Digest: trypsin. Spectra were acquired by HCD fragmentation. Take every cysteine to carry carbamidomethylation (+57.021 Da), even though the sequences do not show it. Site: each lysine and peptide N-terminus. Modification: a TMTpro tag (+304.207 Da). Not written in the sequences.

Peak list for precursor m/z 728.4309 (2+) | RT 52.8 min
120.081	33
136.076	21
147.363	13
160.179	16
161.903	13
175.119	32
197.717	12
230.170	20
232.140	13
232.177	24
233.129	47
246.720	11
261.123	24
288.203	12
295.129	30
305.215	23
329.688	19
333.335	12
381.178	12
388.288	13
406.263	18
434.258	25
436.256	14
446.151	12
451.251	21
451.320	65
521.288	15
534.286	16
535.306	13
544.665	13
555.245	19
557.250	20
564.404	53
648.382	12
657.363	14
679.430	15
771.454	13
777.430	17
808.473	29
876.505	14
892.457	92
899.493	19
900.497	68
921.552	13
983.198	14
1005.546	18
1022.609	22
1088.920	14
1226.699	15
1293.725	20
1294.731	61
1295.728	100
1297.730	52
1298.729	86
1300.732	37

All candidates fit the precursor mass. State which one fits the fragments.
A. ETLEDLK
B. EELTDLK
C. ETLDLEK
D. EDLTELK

A fits best. A count of matched b and y ions gives 12 for A, 8 for B, 9 for C and 6 for D.

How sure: 99%
Ion assignments:
305.215: cleaved tag
406.263: a1
434.258: b1
451.320: y1
535.306: b2
564.404: y2
648.382: b3
679.430: y3
777.430: b4
808.473: y4
892.457: b5
921.552: y5
1005.546: b6
1022.609: y6